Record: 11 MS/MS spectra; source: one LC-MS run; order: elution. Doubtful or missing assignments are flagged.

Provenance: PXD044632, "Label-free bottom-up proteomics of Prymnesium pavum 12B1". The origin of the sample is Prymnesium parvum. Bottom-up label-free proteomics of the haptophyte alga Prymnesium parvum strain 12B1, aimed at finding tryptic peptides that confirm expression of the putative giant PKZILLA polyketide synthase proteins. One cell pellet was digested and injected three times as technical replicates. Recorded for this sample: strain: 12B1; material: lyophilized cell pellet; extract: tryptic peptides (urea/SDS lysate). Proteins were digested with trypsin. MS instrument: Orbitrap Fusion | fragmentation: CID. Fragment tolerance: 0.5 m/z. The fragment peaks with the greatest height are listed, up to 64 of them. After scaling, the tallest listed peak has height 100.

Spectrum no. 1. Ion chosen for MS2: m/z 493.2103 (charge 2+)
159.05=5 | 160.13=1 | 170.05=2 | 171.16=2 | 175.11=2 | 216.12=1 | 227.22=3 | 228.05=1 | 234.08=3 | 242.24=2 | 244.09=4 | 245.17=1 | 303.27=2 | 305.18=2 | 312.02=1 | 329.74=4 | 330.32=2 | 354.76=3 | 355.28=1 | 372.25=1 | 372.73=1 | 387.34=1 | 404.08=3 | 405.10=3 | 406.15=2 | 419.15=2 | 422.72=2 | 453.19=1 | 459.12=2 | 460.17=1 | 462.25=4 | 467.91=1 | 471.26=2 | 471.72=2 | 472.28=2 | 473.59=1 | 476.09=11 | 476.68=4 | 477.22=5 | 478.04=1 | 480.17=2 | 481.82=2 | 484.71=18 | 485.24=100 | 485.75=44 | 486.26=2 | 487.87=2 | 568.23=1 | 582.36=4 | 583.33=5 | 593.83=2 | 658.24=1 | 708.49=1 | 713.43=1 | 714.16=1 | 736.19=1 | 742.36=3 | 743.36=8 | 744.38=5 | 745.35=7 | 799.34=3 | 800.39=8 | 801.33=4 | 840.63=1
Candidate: WGC[+57.0215]YNASK
Confidence: 90%
Calculated monoisotopic mass: 984.4124 Da
Mass error: -6.4 ppm
Residues the ladder does not order: Y4-A6, S7-K8
Matched peaks:
mz,ion
234.08,y2
244.09,b2
404.08,b3
582.36,y5
742.36,y6
799.34,y7

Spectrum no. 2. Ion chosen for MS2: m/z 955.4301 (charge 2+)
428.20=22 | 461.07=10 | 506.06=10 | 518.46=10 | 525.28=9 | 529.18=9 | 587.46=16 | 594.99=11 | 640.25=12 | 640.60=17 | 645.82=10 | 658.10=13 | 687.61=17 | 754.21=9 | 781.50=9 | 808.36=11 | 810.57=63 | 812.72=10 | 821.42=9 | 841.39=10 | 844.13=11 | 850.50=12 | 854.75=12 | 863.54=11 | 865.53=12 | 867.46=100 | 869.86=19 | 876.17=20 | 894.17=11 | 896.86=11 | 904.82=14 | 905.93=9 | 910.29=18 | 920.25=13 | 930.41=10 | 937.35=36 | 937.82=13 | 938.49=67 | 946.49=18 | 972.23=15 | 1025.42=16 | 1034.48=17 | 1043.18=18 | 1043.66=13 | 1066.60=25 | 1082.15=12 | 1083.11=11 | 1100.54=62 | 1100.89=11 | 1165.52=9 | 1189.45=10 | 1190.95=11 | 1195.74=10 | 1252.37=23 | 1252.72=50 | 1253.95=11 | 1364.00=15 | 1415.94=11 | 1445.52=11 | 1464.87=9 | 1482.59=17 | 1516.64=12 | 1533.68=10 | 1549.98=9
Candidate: GGGGEGGGEGEGAAGPPSTPGVR
Confidence: 90%
Calculated monoisotopic mass: 1908.8562 Da
Mass error: -5.5 ppm
Residues the ladder does not order: E5-E9, G12-A13, P16-T19, P20-R23
Matched peaks:
mz,ion
428.20,y4
529.18,b8 or y5
640.25,b9-H2O
658.10,b9
810.57,y8
841.39,y19++
844.13,b11
850.50,y9-NH3
867.46,y9
869.86,y20++
938.49,y10
946.49,parent-H2O++
972.23,b13
1025.42,b14-H2O
1066.60,y12
1100.54,b15
1195.74,y13
1252.72,y14
1482.59,b19

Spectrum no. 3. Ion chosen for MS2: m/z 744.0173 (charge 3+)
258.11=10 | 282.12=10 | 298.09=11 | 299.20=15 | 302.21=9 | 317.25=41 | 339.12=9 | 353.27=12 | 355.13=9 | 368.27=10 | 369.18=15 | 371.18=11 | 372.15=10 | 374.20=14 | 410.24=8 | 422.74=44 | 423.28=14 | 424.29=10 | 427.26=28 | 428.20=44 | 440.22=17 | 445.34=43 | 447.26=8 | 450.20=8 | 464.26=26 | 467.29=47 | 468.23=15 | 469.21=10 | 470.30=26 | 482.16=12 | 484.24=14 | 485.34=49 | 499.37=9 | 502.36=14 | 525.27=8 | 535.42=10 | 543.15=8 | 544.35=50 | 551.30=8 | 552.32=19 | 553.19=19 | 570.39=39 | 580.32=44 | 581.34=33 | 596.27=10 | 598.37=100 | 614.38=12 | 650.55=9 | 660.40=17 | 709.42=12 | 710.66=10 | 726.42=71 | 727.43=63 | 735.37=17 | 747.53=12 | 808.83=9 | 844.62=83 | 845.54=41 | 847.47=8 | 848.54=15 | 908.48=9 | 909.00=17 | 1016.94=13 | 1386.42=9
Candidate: TPSEGAAGGQSADADAPPPLHQR
Confidence: 90%
Calculated monoisotopic mass: 2229.0410 Da
Mass error: -4.9 ppm
Residues the ladder does not order: T1-P2, S3-E4, G5-A6, G8-D13, A14-A16, P19-L20, H21-R23
Matched peaks:
mz,ion
258.11,a3
374.20,y6++
422.74,y7++
440.22,y3
525.27,b6-H2O
543.15,b6
551.30,y10++
596.27,b7-H2O
614.38,b7
650.55,y5
747.53,y6
808.83,y16++
844.62,y7 or y17++
908.48,y19++
1016.94,y21++
1386.42,b16

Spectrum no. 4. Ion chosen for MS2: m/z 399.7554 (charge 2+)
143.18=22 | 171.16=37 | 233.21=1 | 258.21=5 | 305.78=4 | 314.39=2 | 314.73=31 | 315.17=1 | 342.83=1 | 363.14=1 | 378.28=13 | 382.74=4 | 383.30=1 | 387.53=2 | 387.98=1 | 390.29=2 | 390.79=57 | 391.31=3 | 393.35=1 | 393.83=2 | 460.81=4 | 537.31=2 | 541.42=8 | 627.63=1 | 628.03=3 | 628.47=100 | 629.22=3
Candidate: AVSPLLAK
Confidence: 80%
Matched peaks:
mz,ion
143.18,a2
171.16,b2
258.21,b3
305.78,y6-H2O++
314.73,y6++
390.79,parent-H2O++
541.42,y5
628.47,y6

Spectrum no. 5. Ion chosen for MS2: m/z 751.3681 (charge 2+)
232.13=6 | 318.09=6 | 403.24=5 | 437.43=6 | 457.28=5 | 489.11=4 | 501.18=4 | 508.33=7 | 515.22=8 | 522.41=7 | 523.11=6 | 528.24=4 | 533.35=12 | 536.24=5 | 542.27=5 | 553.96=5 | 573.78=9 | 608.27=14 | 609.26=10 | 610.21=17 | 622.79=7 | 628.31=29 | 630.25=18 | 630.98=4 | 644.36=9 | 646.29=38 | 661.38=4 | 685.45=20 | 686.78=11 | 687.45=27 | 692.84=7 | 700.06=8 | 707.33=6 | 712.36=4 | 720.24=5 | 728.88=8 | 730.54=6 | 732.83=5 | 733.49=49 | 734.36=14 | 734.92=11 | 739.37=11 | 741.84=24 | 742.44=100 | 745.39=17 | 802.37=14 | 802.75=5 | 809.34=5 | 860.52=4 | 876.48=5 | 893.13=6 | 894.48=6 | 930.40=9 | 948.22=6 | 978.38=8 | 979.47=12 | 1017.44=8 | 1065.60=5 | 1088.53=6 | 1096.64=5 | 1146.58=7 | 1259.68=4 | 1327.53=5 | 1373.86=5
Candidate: ELLESQGHGNYVR
Confidence: 99%
Calculated monoisotopic mass: 1500.7321 Da
Mass error: -7.0 ppm
Residues the ladder does not order: G9-N10, Y11-V12
Matched peaks:
mz,ion
457.28,a4
533.35,b10++ or y4-H2O
573.78,y10++
608.27,y5
630.25,y11++
686.78,y12++
739.37,b7-H2O
742.44,parent-H2O++
745.39,y6
802.37,y7
876.48,b8-H2O
894.48,b8
930.40,y8
1017.44,y9
1065.60,b10
1146.58,y10
1259.68,y11
1327.53,b12

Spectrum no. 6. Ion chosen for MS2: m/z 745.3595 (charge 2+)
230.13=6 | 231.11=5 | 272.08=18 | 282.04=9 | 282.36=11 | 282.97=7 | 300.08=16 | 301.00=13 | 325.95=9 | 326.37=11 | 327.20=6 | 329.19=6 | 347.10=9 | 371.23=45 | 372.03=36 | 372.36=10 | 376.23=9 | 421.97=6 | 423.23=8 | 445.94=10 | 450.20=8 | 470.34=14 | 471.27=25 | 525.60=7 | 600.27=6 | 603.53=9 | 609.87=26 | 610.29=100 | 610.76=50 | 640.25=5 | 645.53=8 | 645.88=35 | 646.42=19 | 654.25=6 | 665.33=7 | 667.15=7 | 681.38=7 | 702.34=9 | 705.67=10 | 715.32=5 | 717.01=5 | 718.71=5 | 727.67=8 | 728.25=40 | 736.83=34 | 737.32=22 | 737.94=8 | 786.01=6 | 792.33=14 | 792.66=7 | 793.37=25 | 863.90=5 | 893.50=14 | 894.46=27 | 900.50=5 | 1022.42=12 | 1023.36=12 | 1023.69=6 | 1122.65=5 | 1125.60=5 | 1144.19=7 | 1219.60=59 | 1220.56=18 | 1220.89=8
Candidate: EAAPVETSMQVEAK
Confidence: 90%
Calculated monoisotopic mass: 1488.7130 Da
Mass error: -5.7 ppm
Residues the ladder does not order: E1-A2, P4-V5, S8-V11, E12-K14
Matched peaks:
mz,ion
272.08,b3
329.19,y3-H2O
347.10,y3
450.20,b5-H2O
610.29,y11++
645.53,y12++
792.33,y7
893.50,y8
1022.42,y9
1125.60,b11-H2O

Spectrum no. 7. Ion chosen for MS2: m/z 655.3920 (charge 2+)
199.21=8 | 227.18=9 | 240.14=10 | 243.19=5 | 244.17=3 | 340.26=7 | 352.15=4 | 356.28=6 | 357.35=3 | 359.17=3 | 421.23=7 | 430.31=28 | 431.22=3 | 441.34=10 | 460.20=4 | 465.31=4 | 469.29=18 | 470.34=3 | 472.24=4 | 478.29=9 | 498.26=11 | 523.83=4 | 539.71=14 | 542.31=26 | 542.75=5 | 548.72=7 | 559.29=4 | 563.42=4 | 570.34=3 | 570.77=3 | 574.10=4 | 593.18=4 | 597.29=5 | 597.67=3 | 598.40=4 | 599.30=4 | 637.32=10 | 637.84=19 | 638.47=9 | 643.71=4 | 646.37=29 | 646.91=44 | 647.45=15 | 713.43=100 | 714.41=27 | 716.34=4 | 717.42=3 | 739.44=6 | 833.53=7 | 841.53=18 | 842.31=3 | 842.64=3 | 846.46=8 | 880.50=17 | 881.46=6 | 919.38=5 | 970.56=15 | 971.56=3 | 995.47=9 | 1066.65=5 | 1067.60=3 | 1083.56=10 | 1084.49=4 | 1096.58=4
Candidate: LLLEKPADALAR
Confidence: 99%
Calculated monoisotopic mass: 1308.7765 Da
Mass error: -5.4 ppm
Residues the ladder does not order: P6-D8, L10-R12
Matched peaks:
mz,ion
199.21,a2
227.18,b2
340.26,b3
359.17,y3
421.23,y8++
430.31,y4
431.22,y4 M+1
441.34,a4
469.29,b4
470.34,b4 M+1
542.31,y10++
597.29,b5
599.30,y6-NH3
646.37,parent-H2O++
713.43,y7
714.41,y7 M+1
841.53,y8
880.50,b8
881.46,b8 M+1
970.56,y9
971.56,y9 M+1
1066.65,y10-NH3
1067.60,y10-NH3 M+1
1083.56,y10
1084.49,y10 M+1

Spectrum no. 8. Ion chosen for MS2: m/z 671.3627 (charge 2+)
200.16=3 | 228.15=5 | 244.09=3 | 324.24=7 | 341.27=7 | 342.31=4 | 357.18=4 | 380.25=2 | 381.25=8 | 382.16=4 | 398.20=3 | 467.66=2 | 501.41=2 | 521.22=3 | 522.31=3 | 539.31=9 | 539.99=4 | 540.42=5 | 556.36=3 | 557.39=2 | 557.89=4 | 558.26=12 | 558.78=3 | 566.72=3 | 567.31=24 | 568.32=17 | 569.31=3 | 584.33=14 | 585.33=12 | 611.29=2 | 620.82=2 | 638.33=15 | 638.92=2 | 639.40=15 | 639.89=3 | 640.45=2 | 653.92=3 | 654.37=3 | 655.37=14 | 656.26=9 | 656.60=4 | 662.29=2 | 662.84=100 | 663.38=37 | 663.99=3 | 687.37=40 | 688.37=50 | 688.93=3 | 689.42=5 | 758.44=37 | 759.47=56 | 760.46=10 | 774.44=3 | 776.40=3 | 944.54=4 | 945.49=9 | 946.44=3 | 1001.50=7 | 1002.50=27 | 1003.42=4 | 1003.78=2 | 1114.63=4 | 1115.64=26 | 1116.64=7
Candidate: QVLGWAPNTTVR
Confidence: 90%
Calculated monoisotopic mass: 1340.7201 Da
Mass error: -6.9 ppm
Residues the ladder does not order: Q1-V2, P7-R12
Matched peaks:
mz,ion
200.16,a2
228.15,b2
324.24,b3-NH3
341.27,b3
357.18,y3-H2O
380.25,b4-H2O
381.25,b4-NH3
398.20,b4
556.36,a5
558.26,y10++
567.31,b5-NH3
584.33,b5
638.33,b6-NH3
655.37,b6
662.84,parent-H2O++
687.37,y6
758.44,y7
944.54,y8
1001.50,y9
1114.63,y10

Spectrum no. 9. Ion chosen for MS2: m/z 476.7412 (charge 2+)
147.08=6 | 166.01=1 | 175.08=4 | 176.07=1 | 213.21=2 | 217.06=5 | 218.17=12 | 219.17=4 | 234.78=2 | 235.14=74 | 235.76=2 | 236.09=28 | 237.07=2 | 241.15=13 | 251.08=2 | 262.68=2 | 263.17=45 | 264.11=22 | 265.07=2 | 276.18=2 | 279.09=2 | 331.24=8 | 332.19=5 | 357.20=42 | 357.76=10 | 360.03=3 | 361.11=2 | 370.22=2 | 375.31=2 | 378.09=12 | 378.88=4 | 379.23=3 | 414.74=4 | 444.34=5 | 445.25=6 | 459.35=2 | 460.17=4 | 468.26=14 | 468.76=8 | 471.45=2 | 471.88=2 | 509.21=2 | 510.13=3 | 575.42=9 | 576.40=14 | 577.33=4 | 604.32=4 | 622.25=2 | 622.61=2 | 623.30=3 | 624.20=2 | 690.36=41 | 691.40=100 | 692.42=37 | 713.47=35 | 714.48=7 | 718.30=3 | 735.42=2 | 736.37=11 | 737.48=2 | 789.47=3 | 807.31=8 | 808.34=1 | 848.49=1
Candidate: DFDMLLAK
Confidence: 99%
Calculated monoisotopic mass: 951.4736 Da
Mass error: -6.0 ppm
Residues the ladder does not order: D1-F2
Matched peaks:
mz,ion
147.08,y1
218.17,y2
235.14,a2
263.17,b2
331.24,y3
378.09,b3
444.34,y4
509.21,b4
575.42,y5
604.32,b5-H2O
622.25,b5
690.36,y6
735.42,b6

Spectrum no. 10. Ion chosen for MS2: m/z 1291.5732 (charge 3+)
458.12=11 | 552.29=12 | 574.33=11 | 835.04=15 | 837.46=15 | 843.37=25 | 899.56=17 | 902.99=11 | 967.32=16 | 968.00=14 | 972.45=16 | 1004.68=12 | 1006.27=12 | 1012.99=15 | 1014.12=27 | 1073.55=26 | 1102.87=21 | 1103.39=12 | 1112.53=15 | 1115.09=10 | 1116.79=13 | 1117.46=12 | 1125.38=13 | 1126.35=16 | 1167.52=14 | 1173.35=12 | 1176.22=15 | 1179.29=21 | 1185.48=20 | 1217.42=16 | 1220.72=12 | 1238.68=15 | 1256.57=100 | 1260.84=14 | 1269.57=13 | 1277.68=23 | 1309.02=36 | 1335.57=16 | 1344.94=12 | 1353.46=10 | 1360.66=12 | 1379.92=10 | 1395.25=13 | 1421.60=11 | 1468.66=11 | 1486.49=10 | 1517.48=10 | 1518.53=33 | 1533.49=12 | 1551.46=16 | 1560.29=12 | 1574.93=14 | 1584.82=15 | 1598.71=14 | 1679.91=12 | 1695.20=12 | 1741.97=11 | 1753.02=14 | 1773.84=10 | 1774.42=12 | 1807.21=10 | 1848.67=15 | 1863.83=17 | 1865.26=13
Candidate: IGLSPQQITSC[+57.0215]APSSGTYGC[+57.0215]QGC[+57.0215]QGGFTEGAYEYIK
Confidence: 90%
Calculated monoisotopic mass: 3871.7128 Da
Mass error: -3.9 ppm
Residues the ladder does not order: I1-I8, T9-C11, P13-S14, T17-Y18, G19-G25, G26-F27, G30-Y32, E33-Y34
Matched peaks:
mz,ion
552.29,y4
837.46,b8
843.37,y7
972.45,y8
1012.99,y18++
1073.55,y9
1167.52,b11-H2O
1173.35,y21++
1185.48,b11
1217.42,y22++
1238.68,b12-H2O
1256.57,b12
1277.68,y11
1309.02,y24++
1335.57,y25-H2O++ or b13-H2O
1344.94,y25++
1518.53,y28++
1584.82,b16
1807.21,b34++
1863.83,b35++

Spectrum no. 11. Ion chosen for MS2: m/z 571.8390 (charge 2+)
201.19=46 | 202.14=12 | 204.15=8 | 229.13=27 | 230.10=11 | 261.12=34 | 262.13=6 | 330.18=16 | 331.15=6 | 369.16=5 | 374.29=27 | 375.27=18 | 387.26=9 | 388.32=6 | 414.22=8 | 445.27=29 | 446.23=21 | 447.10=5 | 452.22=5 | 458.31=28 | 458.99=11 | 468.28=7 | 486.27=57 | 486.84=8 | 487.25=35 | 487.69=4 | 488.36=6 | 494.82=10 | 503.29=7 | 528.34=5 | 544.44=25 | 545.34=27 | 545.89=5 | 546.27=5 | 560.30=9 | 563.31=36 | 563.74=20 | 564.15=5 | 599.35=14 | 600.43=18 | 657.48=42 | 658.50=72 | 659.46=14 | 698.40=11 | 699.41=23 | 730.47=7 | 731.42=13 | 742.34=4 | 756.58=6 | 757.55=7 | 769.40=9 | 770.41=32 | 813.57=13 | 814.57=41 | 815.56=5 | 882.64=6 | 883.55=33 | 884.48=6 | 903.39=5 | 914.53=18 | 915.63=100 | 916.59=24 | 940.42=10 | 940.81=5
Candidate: DITGVIVALGGK
Confidence: 99%
Calculated monoisotopic mass: 1141.6707 Da
Mass error: -6.3 ppm
Residues the ladder does not order: D1-I2, G11-K12
Matched peaks:
mz,ion
201.19,a2
204.15,y2
229.13,b2
261.12,y3
330.18,b3
369.16,b4-H2O
374.29,y4
387.26,b4
445.27,y5
458.31,a5
468.28,b5-H2O
486.27,b5
544.44,y6
563.31,parent-H2O++
599.35,b6
657.48,y7
698.40,b7
756.58,y8
769.40,b8
813.57,y9
882.64,b9
914.53,y10